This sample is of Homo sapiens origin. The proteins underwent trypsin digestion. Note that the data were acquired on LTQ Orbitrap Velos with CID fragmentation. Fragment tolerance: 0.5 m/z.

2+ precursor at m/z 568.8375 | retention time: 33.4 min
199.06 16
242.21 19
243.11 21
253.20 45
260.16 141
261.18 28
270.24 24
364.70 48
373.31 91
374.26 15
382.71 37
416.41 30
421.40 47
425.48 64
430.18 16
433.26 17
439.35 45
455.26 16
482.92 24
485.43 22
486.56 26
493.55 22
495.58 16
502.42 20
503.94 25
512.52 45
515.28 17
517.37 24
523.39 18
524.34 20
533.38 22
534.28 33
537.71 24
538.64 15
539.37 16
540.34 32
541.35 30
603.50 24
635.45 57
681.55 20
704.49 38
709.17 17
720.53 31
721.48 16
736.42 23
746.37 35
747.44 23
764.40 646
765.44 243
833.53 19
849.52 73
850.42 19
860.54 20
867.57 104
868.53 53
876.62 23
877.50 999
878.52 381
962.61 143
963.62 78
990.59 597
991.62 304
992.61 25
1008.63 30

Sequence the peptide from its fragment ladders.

With a charge of 2+, the precursor at m/z 568.8375 amounts to 1135.660 Da as a neutral molecule.

Start at 19.018 (water plus a proton) and follow the y series from the C-terminus:
y2 260.16: +241.14 = possibly K/Q + L/I (order not shown)
y3 373.31: +113.15 = L/I
y4 502.42: +129.11 = E
y5 603.50: +101.08 = T
y6 704.49: +100.99 = T
y7 867.57: +163.08 = Y
From the end of the y ladder to the whole peptide (MH+): 269.10 = possibly L/I + R (order not shown)

In the b series, reading runs from the N-terminus and begins at a proton (1.007):
b2 270.24: +269.23 = possibly L/I + R (order not shown)
b3 433.26: +163.02 = Y
b4 534.28: +101.02 = T
b5 635.45: +101.17 = T
b6 764.40: +128.95 = E
b7 877.50: +113.10 = L/I
b8 990.59: +113.09 = L/I
Taking water and the last b ion from MH+ leaves 128.07 = K/Q

So far the sequence reads [269.23 Da]YTTELL(K/Q), with masses in place of the unread parts. Leu and Ile weigh the same, so both are written L.

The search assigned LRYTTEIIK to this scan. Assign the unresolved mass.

LR weighs 269.185, for the gap of 269.23.
The whole peptide comes to 1135.660 Da, against 1135.660 measured.

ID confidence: 0.99
Peak labels: {"b2-NH3": 253.20, "y2": 260.16, "b2": 270.24, "y3": 373.31, "y3 13C": 374.26, "b3": 433.26, "y4": 502.42, "b4-NH3": 517.37, "b4": 534.28, "y5": 603.50, "b5": 635.45, "y6": 704.49, "a6": 736.42, "b6-H2O": 746.37, "b6": 764.40, "b6 13C": 765.44, "b7-NH3": 860.54, "y7": 867.57, "y7 13C": 868.53, "b7": 877.50, "b7 13C": 878.52, "a8": 962.61, "b8": 990.59, "b8 13C": 991.62}